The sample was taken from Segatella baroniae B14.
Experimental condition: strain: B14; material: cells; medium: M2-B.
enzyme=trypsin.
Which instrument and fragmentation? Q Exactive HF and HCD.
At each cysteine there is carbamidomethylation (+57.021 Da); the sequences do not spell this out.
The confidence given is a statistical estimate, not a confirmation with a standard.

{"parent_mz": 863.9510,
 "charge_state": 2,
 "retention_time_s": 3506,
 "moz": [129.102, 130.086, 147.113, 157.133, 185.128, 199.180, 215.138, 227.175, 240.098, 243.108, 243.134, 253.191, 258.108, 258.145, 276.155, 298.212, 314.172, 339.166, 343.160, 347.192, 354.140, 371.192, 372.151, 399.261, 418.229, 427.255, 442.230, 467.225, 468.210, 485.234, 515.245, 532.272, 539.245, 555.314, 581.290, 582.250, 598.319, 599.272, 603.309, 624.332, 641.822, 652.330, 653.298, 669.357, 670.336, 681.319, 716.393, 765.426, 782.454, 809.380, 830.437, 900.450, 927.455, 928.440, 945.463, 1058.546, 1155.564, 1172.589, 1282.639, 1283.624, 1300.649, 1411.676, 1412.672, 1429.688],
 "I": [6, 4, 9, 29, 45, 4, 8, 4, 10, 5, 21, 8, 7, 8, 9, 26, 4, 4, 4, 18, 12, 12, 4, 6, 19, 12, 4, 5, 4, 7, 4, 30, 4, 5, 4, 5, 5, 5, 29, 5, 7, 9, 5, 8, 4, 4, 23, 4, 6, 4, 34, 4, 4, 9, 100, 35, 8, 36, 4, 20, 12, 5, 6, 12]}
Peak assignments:
ion	m/z
y1 +K	147.113
y2 +E	276.155
y3 +A	347.192
y4 +A	418.229
y5 +N	532.272
y6 +A	603.309
y7 +L	716.393
y8 +N	830.437
y9 +N(+0.98)	945.463
y10 +L	1058.546
y11 +N	1172.589
y12 +Q	1300.649
y13 +E	1429.688
b2 +AL	185.128
b3 +L	298.212
b4 +E	427.255
b5 +Q	555.314
b6 +N	669.357
y1-H2O	129.102
y1-NH3	130.086
y2-H2O	258.145
y5-NH3	515.245
y9-H2O	927.455
y9-NH3	928.440
y11-NH3	1155.564
y12-H2O	1282.639
y12-NH3	1283.624
y12-H2O++	641.822
y13-H2O	1411.676
y13-NH3	1412.672
b6-NH3	652.330
a2	157.133
a4	399.261
LL-CO internal	199.180
LE-CO internal	215.138
LL internal	227.175
EQ-H2O internal	240.098
QN internal	243.108
LE internal	243.134
EQ internal	258.108
NLN(+0.98) internal	343.160
EQN-H2O internal	354.140
LEQ internal	371.192
EQN internal	372.151
LEQN internal	485.234
Potential peptides:
1. ALLEQNLN(+0.98)NLANAAEK (95%)
Modified residues: deamidation on N8 | Theoretical neutral mass: 1725.8897 Da | Share of listed intensity explained: 89% | Backbone bonds with an ion: 14 of 15 | Organism: Segatella baroniae | Precursor neutral mass: 1725.887 Da | Residues whose order the peaks leave open: A1-L2